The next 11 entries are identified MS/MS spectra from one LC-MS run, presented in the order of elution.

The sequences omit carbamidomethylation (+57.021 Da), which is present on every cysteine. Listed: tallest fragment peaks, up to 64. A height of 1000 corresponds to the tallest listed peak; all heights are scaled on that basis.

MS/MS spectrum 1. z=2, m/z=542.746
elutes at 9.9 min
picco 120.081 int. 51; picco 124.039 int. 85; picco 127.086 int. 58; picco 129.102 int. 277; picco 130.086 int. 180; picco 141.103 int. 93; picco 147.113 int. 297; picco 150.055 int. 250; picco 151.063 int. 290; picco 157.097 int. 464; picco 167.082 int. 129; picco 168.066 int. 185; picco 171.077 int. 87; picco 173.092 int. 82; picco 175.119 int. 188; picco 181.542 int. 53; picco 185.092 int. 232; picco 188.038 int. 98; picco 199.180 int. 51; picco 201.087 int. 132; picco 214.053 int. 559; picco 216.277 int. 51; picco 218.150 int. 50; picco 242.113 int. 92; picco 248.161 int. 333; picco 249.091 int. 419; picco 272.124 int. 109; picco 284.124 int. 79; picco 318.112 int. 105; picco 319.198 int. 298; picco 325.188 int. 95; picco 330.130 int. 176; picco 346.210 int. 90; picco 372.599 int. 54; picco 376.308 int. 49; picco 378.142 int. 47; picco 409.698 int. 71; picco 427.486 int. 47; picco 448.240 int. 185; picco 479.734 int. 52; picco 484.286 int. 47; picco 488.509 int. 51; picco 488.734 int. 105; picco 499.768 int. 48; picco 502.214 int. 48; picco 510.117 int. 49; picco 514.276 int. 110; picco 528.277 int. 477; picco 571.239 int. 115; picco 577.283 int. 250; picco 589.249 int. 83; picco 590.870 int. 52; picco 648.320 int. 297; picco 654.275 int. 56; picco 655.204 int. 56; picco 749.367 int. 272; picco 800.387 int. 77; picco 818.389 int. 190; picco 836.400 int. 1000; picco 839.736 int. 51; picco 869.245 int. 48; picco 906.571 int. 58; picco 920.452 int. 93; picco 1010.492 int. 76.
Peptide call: TM[+15.9949]STAEEATK (secure)
PTMs: oxidation on M2 | Matched intensity: 47% | Bond coverage: 8 of 9 | Species: Homo sapiens | Precursor neutral mass: 1083.477 Da
Explained peaks:
129.10,y1-18
130.09,y1-17
147.11,y1
185.09,b2-64
248.16,y2
249.09,b2
272.12,b3-64
318.11,b3-18
319.20,y3
330.13,int(AEE)
409.70,y8-18(2+)
448.24,y4
577.28,y5
648.32,y6
749.37,y7
818.39,y8-18
836.40,y8

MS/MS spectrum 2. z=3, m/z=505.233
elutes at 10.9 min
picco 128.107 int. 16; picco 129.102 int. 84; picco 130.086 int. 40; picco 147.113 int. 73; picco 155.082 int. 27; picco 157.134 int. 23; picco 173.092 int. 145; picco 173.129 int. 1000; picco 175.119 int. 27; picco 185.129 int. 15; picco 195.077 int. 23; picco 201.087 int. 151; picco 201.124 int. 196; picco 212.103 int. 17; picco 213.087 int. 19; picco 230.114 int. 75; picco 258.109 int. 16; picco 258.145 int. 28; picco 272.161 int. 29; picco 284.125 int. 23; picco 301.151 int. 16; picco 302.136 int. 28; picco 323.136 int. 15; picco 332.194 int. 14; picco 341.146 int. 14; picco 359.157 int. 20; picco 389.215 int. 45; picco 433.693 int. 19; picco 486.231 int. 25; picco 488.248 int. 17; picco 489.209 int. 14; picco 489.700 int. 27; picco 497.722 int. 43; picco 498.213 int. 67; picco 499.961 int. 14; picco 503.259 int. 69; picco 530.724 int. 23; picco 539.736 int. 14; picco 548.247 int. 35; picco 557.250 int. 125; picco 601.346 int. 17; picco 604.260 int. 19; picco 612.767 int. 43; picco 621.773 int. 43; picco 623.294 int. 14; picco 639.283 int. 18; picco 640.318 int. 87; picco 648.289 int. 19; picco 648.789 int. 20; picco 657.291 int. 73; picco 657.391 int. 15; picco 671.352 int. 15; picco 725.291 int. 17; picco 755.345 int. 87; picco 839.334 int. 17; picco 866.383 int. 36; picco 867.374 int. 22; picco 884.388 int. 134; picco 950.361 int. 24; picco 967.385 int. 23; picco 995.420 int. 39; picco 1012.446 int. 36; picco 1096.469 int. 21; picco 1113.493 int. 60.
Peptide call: SLAETQEDHNGGQK (secure)
PTMs: none | Matched intensity: 88% | Bond coverage: 11 of 13 | Species: Homo sapiens | Precursor neutral mass: 1512.677 Da
Explained peaks:
129.10,y1-18
130.09,y1-17
147.11,y1
157.13,int(LA-28)
173.09,int(AE-28)
173.13,a2
185.13,int(LA)
201.09,int(AE)
201.12,b2
212.10,int(TQ-18)
230.11,int(TQ)
258.11,int(QE)
258.15,y2-17
272.16,b3
284.13,int(AET-18)
302.14,int(AET)
332.19,y3
341.15,int(ETQ-18)
359.16,int(ETQ)
389.22,y4
433.69,y8-18(2+)
486.23,y5-17
497.72,y9-18(2+)
498.21,y9-17(2+)
503.26,y5
548.25,y10-18(2+)
557.25,y10(2+)
612.77,y11-18(2+)
621.77,y11(2+)
623.29,y6-17
640.32,y6
648.29,y12-18(2+)
648.79,y12-18(2+)+i
657.29,y12(2+)
755.35,y7
866.38,y8-18
884.39,y8
995.42,y9-17
1012.45,y9
1096.47,y10-17
1113.49,y10

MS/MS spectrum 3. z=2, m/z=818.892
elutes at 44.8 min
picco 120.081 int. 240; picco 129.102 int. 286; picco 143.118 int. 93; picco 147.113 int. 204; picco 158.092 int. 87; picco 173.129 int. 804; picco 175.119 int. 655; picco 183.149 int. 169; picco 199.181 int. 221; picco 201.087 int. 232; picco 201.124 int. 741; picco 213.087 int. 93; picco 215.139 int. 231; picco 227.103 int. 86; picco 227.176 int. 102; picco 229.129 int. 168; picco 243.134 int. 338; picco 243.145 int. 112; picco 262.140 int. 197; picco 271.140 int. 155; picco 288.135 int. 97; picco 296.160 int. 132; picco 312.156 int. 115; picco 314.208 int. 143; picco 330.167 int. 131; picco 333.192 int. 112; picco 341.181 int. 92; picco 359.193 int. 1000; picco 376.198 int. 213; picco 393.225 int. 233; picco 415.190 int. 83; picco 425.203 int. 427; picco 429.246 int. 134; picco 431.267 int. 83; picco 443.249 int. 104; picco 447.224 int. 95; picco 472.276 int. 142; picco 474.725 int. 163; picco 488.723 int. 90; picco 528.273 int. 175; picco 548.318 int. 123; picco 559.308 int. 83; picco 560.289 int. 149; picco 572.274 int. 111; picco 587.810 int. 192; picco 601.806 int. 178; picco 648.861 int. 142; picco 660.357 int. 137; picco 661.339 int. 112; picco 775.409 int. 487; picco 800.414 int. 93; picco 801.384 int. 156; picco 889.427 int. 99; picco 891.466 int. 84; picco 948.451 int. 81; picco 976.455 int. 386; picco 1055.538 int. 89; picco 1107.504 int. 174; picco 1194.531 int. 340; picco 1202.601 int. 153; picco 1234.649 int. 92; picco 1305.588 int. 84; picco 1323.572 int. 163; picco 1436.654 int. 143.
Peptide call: SILESMSNDTSLPDK (secure)
PTMs: none | Matched intensity: 43% | Bond coverage: 12 of 14 | Species: Homo sapiens | Precursor neutral mass: 1635.769 Da
Explained peaks:
129.10,y1-18
147.11,y1
173.13,a2
201.12,b2
262.14,y2
312.16,int(LES-18)
314.21,b3
330.17,int(LES)
341.18,y3-18
359.19,y3
443.25,b4
472.28,y4
559.31,y5
660.36,y6
889.43,y8
976.46,y9
1107.50,y10
1194.53,y11
1323.57,y12
1436.65,y13

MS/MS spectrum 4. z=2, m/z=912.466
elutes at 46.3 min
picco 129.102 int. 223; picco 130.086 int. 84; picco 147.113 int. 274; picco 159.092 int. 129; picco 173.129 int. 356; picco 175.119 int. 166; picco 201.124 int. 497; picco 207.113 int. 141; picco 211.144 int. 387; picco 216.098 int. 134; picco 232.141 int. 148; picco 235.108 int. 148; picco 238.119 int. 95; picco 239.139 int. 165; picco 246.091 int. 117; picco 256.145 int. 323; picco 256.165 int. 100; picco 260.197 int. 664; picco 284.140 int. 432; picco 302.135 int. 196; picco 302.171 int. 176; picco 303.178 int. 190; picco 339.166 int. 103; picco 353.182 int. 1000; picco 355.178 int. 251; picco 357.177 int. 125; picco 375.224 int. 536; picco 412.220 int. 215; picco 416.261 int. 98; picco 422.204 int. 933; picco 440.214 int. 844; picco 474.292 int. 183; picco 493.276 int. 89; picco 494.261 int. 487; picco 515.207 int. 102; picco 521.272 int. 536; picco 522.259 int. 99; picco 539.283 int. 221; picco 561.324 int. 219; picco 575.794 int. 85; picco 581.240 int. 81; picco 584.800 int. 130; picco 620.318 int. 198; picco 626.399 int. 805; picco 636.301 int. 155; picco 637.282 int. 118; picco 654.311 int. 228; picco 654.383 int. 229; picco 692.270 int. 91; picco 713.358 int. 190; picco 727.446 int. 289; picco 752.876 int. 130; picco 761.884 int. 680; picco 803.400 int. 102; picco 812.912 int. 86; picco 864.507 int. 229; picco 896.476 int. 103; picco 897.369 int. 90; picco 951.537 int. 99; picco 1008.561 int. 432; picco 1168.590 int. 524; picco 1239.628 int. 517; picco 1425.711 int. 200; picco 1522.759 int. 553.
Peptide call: SLTPWACGSHTPLLAGR (secure)
PTMs: only the fixed ones | Matched intensity: 42% | Bond coverage: 14 of 16 | Species: Homo sapiens | Precursor neutral mass: 1822.917 Da
Explained peaks:
159.09,Imm-W
173.13,a2
175.12,y1
201.12,b2
232.14,y2
302.17,b3
303.18,y3
355.18,int(PWA)
416.26,y4
515.21,int(PWAC)
575.79,y11-18(2+)
584.80,y11(2+)
620.32,y12(2+)
626.40,y6
713.36,y13(2+)
727.45,y7
752.88,y14-18(2+)
761.88,y14(2+)
803.40,y15-18(2+)
864.51,y8
951.54,y9
1008.56,y10
1168.59,y11
1239.63,y12
1425.71,y13
1522.76,y14

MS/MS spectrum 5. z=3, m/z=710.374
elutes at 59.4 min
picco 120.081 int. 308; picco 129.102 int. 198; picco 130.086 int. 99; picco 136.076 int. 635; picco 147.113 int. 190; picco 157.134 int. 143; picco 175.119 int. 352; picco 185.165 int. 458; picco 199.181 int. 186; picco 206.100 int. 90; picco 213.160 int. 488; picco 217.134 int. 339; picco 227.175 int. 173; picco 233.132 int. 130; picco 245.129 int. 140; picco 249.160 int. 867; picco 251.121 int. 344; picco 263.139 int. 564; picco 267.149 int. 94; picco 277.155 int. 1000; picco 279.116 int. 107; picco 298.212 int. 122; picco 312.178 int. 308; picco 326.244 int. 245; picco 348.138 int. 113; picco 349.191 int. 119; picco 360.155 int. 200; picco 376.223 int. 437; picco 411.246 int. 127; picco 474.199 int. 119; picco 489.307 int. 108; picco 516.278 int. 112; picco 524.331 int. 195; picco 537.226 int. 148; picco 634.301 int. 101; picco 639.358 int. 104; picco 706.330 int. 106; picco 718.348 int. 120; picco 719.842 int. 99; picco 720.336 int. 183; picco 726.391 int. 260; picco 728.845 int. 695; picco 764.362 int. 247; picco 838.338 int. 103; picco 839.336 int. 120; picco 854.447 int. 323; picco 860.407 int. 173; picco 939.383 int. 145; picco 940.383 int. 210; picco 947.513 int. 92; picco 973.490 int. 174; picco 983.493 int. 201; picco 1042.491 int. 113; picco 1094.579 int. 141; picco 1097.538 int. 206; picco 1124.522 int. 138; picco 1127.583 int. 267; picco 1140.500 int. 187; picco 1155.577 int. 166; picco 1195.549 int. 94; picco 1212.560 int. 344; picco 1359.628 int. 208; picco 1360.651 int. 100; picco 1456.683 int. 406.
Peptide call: LYVILAPFDNEQSDLVHR (secure)
PTMs: none | Matched intensity: 71% | Bond coverage: 16 of 17 | Species: Homo sapiens | Precursor neutral mass: 2128.100 Da
Explained peaks:
120.08,Imm-F
136.08,Imm-Y
175.12,y1
185.17,int(VI-28)
199.18,int(IL-28)
213.16,int(VI)
217.13,int(PF-28)
227.18,int(IL)
245.13,int(PF)
249.16,a2
263.14,int(YV)
277.16,b2
298.21,int(ILA)
312.18,y2
326.24,int(VIL)
360.16,int(PFD)
376.22,b3
411.25,y3
474.20,int(PFDN)
489.31,b4
524.33,y4
639.36,y5
719.84,y12-18(2+)
720.34,y12-17(2+)
726.39,y6
728.85,y12(2+)
764.36,y13(2+)
854.45,y7
983.49,y8
1097.54,y9
1212.56,y10
1359.63,y11
1456.68,y12

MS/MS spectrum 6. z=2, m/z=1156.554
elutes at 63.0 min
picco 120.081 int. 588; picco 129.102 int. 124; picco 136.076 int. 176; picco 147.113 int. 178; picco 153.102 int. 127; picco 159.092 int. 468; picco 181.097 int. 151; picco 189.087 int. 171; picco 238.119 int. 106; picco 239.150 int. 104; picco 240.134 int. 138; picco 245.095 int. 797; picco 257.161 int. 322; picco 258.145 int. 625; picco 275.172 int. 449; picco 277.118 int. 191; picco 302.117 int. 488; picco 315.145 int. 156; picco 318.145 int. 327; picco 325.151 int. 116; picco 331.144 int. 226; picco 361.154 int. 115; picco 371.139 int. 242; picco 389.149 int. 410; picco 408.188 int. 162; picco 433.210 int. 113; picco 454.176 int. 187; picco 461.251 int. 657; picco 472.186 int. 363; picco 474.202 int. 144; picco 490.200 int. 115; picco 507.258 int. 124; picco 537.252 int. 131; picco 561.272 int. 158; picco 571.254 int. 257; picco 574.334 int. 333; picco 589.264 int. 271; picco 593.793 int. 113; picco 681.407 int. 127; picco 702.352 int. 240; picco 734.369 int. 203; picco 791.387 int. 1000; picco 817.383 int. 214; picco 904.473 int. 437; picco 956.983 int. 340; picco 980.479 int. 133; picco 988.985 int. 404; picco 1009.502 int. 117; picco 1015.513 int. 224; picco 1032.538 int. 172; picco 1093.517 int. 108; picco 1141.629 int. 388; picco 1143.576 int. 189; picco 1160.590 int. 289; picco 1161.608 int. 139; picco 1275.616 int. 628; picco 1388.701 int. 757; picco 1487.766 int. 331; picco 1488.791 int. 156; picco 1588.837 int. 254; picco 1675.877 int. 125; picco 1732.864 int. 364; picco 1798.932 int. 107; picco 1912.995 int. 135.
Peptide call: STFPM[+15.9949]GSTVLDQQLGCLWQK (secure)
PTMs: oxidation on M5 | Matched intensity: 72% | Bond coverage: 17 of 19 | Species: Homo sapiens | Precursor neutral mass: 2311.093 Da
Explained peaks:
120.08,Imm-F
129.10,y1-18
147.11,y1
159.09,Imm-W
189.09,b2
245.10,int(PM[+15.9949])
257.16,y2-18
258.15,y2-17
275.17,y2
302.12,int(PM[+15.9949]G)
315.15,int(WQ)
318.15,b3-18
331.14,int(LGC)
389.15,int(PM[+15.9949]GS)
433.21,b4
461.25,y3
490.20,int(PM[+15.9949]GST)
574.33,y4
589.26,int(PM[+15.9949]GSTV)
734.37,y5
791.39,y6
904.47,y7
956.98,y17-64(2+)
980.48,y17-17(2+)
988.99,y17(2+)
1015.51,y8-17
1032.54,y8
1143.58,y9-17
1160.59,y9
1275.62,y10
1388.70,y11
1487.77,y12
1588.84,y13
1732.86,y15

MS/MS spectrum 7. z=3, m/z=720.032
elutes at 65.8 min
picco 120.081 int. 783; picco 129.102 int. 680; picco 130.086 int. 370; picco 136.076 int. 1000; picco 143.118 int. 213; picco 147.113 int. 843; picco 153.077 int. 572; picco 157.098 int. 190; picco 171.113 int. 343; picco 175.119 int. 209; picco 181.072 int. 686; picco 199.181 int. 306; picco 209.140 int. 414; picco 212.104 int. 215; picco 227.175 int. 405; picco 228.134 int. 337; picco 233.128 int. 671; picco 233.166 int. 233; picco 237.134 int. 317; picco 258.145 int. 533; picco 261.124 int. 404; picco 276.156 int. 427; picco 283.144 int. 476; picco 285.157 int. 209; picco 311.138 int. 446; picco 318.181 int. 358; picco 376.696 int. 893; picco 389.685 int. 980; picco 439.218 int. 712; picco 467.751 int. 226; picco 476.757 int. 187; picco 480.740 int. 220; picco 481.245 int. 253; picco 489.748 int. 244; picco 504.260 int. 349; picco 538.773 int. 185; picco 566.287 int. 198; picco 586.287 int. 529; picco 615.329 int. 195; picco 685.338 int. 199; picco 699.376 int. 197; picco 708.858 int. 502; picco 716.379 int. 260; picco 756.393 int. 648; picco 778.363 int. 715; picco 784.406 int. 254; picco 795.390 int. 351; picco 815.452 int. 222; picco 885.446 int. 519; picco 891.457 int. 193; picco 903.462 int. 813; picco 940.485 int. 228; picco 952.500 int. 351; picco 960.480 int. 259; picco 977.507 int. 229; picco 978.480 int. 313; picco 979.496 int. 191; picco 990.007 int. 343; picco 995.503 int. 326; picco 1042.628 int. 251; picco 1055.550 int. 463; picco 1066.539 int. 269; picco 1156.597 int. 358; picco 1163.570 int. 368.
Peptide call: [+43.0058]-HVFRPDISPYFGLFYEK (secure)
PTMs: carbamylation on the N-terminus | Matched intensity: 62% | Bond coverage: 10 of 16 | Species: Homo sapiens | Precursor neutral mass: 2157.074 Da
Explained peaks:
120.08,Imm-F
129.10,y1-18
130.09,y1-17
136.08,Imm-Y
143.12,int(GL-28)
147.11,y1
153.08,a1
171.11,int(GL)
181.07,b1
233.13,int(PY-28)
258.15,y2-18
261.12,int(PY)
276.16,y2
283.14,int(YF-28)
311.14,int(YF)
318.18,int(FGL)
389.69,b6-17(2+)
439.22,y3
481.25,int(YFGL)
489.75,b8-17(2+)
566.29,b4-17
586.29,y4
699.38,y5
756.39,y6
778.36,b6-17
795.39,b6
885.45,y7-18
903.46,y7
978.48,b8-17
995.50,b8
1163.57,y9

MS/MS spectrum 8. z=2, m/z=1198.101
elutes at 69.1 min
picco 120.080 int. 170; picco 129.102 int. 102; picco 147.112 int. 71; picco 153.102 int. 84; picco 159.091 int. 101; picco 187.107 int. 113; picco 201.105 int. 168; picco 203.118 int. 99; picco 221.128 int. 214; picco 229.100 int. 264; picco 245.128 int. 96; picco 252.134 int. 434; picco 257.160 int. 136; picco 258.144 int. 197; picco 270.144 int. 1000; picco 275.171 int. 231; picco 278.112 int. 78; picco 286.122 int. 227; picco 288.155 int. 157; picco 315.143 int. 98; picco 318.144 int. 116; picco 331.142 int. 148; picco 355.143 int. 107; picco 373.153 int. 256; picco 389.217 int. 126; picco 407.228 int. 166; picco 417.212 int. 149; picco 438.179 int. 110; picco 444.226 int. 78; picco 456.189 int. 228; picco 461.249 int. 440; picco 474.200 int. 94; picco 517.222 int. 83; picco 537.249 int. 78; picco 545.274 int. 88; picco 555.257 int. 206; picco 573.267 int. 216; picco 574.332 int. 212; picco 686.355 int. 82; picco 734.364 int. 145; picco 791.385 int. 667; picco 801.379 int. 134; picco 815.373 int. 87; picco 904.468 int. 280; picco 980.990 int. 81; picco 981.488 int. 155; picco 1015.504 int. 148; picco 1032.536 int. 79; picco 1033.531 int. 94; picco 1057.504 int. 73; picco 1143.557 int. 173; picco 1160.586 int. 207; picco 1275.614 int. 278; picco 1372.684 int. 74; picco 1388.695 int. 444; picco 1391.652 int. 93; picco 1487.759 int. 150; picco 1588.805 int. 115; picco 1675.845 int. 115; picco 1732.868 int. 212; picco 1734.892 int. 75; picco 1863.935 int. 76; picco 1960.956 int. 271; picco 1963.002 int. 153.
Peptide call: VSTFPMGSTVLDQQLGCLWQK (probable)
PTMs: only the fixed ones | Matched intensity: 74% | Bond coverage: 18 of 20 | Species: Homo sapiens | Precursor neutral mass: 2394.187 Da
Explained peaks:
120.08,Imm-F
129.10,y1-18
147.11,y1
159.09,Imm-W
187.11,b2
201.11,int(PM-28)
229.10,int(PM)
245.13,int(FP)
257.16,y2-18
258.14,y2-17
270.14,b3-18
275.17,y2
286.12,int(PMG)
288.16,b3
315.14,int(WQ)
331.14,int(LGC)
373.15,int(PMGS)
417.21,b4-18
444.23,y3-17
461.25,y3
474.20,int(PMGST)
517.22,int(GCLW)
573.27,int(PMGSTV)
574.33,y4
734.36,y5
791.39,y6
904.47,y7
980.99,y17(2+)
981.49,y17(2+)+i
1015.50,y8-17
1032.54,y8
1033.53,y8+i
1143.56,y9-17
1160.59,y9
1275.61,y10
1388.70,y11
1487.76,y12
1588.81,y13
1675.85,y14
1732.87,y15
1960.96,y17

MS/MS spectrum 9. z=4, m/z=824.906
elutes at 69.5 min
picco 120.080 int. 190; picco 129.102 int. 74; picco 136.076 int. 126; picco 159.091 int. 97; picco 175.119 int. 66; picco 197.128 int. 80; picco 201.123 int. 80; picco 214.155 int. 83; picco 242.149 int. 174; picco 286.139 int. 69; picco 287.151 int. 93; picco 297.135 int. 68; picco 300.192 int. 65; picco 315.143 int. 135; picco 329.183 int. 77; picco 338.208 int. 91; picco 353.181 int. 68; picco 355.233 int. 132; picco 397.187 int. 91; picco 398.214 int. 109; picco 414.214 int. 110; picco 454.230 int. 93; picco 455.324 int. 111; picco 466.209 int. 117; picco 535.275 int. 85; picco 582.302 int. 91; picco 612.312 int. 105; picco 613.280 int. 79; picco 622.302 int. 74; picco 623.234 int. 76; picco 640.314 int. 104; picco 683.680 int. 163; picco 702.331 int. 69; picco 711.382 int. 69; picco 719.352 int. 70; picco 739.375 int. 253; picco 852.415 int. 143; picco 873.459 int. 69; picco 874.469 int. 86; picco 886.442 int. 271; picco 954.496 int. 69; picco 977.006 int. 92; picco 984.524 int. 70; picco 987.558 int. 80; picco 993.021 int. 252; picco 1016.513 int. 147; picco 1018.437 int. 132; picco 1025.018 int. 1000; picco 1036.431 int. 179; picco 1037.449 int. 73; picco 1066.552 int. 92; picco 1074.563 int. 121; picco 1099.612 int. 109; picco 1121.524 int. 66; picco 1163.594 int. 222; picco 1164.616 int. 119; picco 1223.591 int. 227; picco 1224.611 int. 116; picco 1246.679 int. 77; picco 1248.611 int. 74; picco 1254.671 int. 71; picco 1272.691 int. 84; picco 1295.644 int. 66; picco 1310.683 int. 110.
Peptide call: QWVSFADSDIVPPASTWVFPTLGIM[+15.9949]HHNK (probable)
PTMs: oxidation on M25 | Matched intensity: 57% | Bond coverage: 12 of 28 | Species: Homo sapiens | Precursor neutral mass: 3295.595 Da
Explained peaks:
120.08,Imm-F
129.10,y1-18
159.09,Imm-W
197.13,int(VP)
287.15,a2
297.14,b2-18
315.14,b2
353.18,int(PPAS)
397.19,b3-17
398.21,y3
414.21,b3
454.23,int(PPAST)
535.28,y4
582.30,y10(2+)
640.31,int(PPASTW)
683.68,y18(3+)
702.33,b6-17
719.35,b6
852.42,y7
993.02,y18-64(2+)
1016.51,y18-17(2+)
1018.44,b9-18
1025.02,y18(2+)
1036.43,b9
1066.55,y9
1074.56,y19(2+)
1163.59,y10
1223.59,y22-17(2+)
1248.61,b11
1310.68,y11

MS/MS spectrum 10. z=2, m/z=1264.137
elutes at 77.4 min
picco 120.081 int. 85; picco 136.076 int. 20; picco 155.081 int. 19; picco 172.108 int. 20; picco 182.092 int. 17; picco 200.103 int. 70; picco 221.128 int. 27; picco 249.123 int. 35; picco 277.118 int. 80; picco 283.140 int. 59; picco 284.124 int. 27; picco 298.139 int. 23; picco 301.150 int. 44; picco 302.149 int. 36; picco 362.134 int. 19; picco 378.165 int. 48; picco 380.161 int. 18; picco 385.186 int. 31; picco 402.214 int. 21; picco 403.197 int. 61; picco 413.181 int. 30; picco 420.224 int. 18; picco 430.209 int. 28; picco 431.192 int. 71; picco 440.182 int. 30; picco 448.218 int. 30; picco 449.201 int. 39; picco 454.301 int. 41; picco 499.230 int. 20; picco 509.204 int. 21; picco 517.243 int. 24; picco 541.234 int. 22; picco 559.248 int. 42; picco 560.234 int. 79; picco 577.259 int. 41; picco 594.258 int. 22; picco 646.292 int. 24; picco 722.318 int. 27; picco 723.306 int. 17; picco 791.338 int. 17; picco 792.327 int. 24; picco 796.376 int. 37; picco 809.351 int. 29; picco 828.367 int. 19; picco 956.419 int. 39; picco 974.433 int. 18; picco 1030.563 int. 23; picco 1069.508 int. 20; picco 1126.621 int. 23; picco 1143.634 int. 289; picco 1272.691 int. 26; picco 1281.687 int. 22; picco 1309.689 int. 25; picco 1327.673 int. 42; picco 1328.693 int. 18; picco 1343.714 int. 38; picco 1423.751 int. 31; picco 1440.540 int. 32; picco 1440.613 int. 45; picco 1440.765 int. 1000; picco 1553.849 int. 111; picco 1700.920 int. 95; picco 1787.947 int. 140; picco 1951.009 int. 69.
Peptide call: QATFEYSFIPAEPMGGRPFGLVI (secure)
PTMs: none | Matched intensity: 79% | Bond coverage: 10 of 22 | Species: Homo sapiens | Precursor neutral mass: 2526.259 Da
Explained peaks:
120.08,Imm-F
136.08,Imm-Y
172.11,a2
182.09,b2-18
200.10,b2
221.13,int(TF-28)
249.12,int(TF)
277.12,int(FE)
283.14,b3-18
284.12,b3-17
298.14,int(PAE)
301.15,b3
302.15,int(PFG)
378.17,int(TFE)
420.22,a4
430.21,b4-18
431.19,b4-17
440.18,int(FEY)
448.22,b4
449.20,int(ATFE)
559.25,b5-18
560.23,b5-17
577.26,b5
722.32,b6-18
809.35,b7-18
956.42,b8-18
974.43,b8
1069.51,b9-18
1143.63,y11
1343.71,y13
1423.75,y14-17
1440.77,y14
1553.85,y15
1700.92,y16
1787.95,y17
1951.01,y18

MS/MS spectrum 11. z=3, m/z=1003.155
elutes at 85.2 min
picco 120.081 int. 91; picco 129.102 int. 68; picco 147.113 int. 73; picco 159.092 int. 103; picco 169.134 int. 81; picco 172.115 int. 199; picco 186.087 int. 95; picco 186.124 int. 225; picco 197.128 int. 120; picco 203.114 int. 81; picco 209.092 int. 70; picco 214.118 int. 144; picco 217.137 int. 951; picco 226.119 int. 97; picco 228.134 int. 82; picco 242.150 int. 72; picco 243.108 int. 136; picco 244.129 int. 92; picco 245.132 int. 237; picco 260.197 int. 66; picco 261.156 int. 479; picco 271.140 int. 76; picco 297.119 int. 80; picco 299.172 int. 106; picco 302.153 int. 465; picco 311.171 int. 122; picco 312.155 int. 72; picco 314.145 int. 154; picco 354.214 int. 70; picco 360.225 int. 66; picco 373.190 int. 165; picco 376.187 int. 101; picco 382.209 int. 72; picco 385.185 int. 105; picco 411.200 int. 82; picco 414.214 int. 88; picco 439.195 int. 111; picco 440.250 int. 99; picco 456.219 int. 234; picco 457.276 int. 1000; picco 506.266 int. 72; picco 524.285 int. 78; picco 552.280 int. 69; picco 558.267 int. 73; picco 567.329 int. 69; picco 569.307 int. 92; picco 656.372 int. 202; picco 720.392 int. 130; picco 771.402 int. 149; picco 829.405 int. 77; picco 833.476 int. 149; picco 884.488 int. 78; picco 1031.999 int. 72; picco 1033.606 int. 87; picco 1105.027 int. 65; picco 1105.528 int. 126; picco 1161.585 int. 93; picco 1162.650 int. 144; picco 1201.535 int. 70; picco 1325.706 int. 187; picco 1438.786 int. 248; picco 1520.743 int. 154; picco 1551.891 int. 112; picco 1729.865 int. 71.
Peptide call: MLGAGQQLFDFAAHCLSEFLDAQPVNK (secure)
PTMs: only the fixed ones | Matched intensity: 65% | Bond coverage: 14 of 26 | Species: Homo sapiens | Precursor neutral mass: 3006.443 Da
Explained peaks:
120.08,Imm-F
129.10,y1-18
147.11,y1
169.13,int(PV-28)
186.09,int(GQ)
186.12,int(VN-28)
197.13,int(PV)
214.12,int(VN)
217.14,a2
226.12,int(QP)
242.15,int(QL)
244.13,y2-17
245.13,b2
261.16,y2
299.17,int(LGAG)
302.15,b3
311.17,int(PVN)
314.15,int(GQQ)
360.23,y3
373.19,b4
376.19,int(LFD)
385.19,int(AGQQ)
440.25,y4-17
457.28,y4
558.27,b6
656.37,y6
771.40,y7
829.41,y14(2+)
884.49,y8
1105.03,y19(2+)
1105.53,y19(2+)+i
1520.74,y13

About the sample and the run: The sample comes from Homo sapiens. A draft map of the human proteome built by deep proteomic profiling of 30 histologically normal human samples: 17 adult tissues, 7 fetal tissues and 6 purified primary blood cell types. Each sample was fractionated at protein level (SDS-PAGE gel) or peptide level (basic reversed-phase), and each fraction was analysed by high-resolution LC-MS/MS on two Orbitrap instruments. Sample conditions: clinical group: histologically normal; time: adult; material: monocytes; extract: basic reversed-phase peptide fractionation; method: basic reversed-phase fractionation, LTQ Orbitrap Elite; fraction: 05. Fragmentation = HCD.